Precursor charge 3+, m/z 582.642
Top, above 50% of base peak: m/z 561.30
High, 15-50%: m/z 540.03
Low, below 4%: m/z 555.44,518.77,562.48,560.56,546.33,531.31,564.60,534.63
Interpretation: unknown

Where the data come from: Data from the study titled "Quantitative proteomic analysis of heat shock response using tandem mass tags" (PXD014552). The material is from Saccharomyces cerevisiae. Conditions of this sample: run type: fraction series; method: TMT 2-plex, multinotch SPS-MS3, Orbitrap Fusion; fraction: fraction 5. The fragment scans are low resolution (about ±0.5 m/z).